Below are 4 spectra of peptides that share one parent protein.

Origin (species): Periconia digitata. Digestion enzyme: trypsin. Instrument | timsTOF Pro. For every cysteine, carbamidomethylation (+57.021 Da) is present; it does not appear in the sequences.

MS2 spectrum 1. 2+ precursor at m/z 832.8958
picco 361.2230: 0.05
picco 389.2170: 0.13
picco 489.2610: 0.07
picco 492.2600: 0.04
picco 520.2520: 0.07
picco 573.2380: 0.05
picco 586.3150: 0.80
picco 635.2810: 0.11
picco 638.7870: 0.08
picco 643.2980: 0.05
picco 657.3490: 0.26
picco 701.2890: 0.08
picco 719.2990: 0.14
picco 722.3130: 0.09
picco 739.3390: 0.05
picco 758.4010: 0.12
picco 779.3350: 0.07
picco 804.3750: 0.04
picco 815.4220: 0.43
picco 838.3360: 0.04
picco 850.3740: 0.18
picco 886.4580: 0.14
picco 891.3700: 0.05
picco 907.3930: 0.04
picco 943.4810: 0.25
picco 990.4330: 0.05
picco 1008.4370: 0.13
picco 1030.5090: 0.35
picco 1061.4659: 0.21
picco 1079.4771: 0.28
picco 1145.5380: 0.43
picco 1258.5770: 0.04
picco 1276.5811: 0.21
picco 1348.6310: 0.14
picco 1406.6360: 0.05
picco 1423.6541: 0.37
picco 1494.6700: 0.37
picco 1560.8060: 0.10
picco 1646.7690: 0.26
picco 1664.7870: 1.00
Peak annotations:
489.2610,y5
586.3150,y6 +P
657.3490,y7 +A
758.4010,y8 +T
815.4220,y9 +G
886.4580,y10 +A
943.4810,y11 +G
1030.5090,y12 +S
1145.5380,y13 +D
1276.5811,y14 +M
638.7870,y14^2
1423.6541,y15 +F
1494.6700,y16 +A
389.2170,b4
520.2520,b5 +M
635.2810,b6 +D
722.3130,b7 +S
779.3350,b8 +G
850.3740,b9 +A
907.3930,b10 +G
1008.4370,b11 +T
1079.4771,b12 +A
1258.5770,y14-18
1406.6360,y15-17
739.3390,y16-17^2
990.4330,b11-18
1061.4659,b12-18
361.2230,a4
492.2600,a5
1664.7870,parent
Putative peptide: AVAFMDSGAGTAPGLDGK
Probability correct: 99%

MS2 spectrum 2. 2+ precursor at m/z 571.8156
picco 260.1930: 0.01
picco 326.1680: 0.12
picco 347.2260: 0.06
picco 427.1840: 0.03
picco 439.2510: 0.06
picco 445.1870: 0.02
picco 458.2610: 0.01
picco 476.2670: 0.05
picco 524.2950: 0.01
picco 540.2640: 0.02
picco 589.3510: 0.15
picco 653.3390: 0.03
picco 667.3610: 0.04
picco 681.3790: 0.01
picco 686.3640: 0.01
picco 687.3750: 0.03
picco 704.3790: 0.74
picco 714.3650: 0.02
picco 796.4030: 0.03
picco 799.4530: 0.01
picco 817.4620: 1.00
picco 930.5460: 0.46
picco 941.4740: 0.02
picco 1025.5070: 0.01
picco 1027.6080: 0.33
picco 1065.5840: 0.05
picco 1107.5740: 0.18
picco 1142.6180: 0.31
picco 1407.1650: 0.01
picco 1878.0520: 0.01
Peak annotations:
260.1930,y2 +LK
347.2260,y3 +S
476.2670,y4 +E
589.3510,y5 +L
704.3790,y6 +D
817.4620,y7 +L
930.5460,y8 +L
326.1680,b3 +DPL
439.2510,b4 +L
667.3610,b6 +DL
796.4030,b7 +E
458.2610,y4-18
686.3640,y6-18
799.4530,y7-18
1142.6180,parent
445.1870,int. DLES
681.3790,int. PLLDLE
Putative peptide: DPLLDLESLK
Probability correct: 99%

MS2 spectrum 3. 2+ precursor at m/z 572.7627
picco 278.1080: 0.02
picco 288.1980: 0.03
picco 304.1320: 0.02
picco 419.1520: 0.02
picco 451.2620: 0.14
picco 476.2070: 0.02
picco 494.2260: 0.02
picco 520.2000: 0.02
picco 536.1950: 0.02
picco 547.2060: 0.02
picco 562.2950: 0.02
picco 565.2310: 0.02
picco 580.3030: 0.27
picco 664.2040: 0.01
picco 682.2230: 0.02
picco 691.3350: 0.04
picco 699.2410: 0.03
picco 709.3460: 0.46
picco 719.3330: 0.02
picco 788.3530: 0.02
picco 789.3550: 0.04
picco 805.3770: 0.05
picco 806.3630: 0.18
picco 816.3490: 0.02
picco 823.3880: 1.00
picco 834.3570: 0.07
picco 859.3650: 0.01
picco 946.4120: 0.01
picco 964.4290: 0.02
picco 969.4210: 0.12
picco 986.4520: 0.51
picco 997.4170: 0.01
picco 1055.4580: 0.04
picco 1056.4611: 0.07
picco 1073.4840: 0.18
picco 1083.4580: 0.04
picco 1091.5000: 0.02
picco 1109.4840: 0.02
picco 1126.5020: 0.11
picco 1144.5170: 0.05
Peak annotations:
288.1980,y2 +LR
451.2620,y3 +Y
580.3030,y4 +E
709.3460,y5 +E
823.3880,y6 +N
986.4520,y7 +Y
1073.4840,y8 +S
562.2950,y4-18
691.3350,y5-18
805.3770,y6-18
806.3630,y6-17
969.4210,y7-17
1055.4580,y8-18
1056.4611,y8-17
304.1320,b3-18
419.1520,b4-17
547.2060,b5-18
1144.5170,parent
536.1950,int. YNEE
Putative peptide: ASYNEEYLR
Probability correct: 99%

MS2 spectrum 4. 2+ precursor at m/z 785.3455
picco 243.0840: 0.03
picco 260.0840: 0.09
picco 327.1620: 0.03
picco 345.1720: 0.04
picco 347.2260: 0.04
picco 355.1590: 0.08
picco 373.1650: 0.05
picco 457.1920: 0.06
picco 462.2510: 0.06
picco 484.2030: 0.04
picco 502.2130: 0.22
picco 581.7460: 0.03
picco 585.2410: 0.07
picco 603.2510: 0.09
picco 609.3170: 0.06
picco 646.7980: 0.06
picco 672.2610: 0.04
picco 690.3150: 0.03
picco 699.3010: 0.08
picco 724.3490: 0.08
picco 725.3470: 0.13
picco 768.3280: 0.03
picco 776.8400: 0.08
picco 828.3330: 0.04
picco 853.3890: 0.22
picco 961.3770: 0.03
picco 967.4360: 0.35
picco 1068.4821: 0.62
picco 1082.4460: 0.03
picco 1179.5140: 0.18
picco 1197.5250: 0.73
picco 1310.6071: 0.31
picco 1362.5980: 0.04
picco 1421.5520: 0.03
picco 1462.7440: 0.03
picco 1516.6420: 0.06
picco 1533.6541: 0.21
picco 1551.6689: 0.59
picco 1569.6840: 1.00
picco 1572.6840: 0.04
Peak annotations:
347.2260,y3 +SLK
462.2510,y4 +D
609.3170,y5 +F
724.3490,y6 +D
853.3890,y7 +E
967.4360,y8 +N
1068.4821,y9 +T
1197.5250,y10 +E
1310.6071,y11 +I
260.0840,b3 +DGS
373.1650,b4 +I
502.2130,b5 +E
603.2510,b6 +T
961.3770,b9 +NED
1179.5140,y10-18
646.7980,y11-18^2
690.3150,y12-18^2
355.1590,b4-18
484.2030,b5-18
585.2410,b6-18
699.3010,b7-18
828.3330,b8-18
776.8400,parent-17^2
1569.6840,parent
Putative peptide: DGSIETNEDFDSLK
Probability correct: 99%

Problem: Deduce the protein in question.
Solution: 1,3-beta-glucanosyltransferase (PDIGIT_LOCUS2756, A0A9W4U6I7).

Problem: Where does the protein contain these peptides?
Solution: DPLLDLESLK (54-63), ASYNEEYLR (123-131), DGSIETNEDFDSLK (306-319), AVAFMDSGAGTAPGLDGK (364-381).

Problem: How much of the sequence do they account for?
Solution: The coverage comes to 51 of 447 residues, or 11%.